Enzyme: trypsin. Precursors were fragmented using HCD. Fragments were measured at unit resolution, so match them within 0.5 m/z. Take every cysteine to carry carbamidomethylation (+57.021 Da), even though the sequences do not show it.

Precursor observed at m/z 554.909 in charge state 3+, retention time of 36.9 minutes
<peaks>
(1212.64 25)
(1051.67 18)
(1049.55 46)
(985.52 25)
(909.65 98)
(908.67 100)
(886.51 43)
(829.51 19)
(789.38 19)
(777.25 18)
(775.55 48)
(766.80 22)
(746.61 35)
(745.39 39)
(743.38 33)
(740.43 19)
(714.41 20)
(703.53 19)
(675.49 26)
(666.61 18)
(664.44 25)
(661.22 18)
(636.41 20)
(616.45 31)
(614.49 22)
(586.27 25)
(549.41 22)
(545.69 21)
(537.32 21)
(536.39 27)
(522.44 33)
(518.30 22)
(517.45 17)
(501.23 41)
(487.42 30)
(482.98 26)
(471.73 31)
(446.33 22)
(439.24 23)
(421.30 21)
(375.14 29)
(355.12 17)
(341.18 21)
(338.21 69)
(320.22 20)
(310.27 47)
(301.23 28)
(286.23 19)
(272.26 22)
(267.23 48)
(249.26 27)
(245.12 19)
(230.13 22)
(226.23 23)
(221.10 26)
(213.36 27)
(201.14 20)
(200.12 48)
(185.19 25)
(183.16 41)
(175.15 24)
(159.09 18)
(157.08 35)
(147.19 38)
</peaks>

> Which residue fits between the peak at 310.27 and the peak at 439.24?
A residue mass of 129.04, that of glutamate (E), matches the observed gap of 128.97.

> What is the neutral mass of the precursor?
1661.705 Da. Working: subtract the proton mass 1.00728 from the m/z, then multiply by 3.

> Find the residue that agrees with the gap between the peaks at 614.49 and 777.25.
The gap amounts to 162.76; the matching residue is tyrosine (Y) at residue mass 163.06.

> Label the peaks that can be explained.
147.19 y1, 310.27 y2, 439.24 y3, 586.27 y4, 714.41 y5, 829.51 y6, 886.51 y7, 1049.55 y8, 1212.64 y9, 675.49 y10++, 775.55 y12++, 185.19 b2, 226.23 b4++, 614.49 b5, 777.25 b6, 421.30 y3-H2O, 157.08 a2, 286.23 a3

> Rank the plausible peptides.
IAEHYYGDQM(+15.99)EYK, probability 0.99

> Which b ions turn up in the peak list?
b2, b4, b5 and b6.

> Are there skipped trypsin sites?
Missed cleavages: none.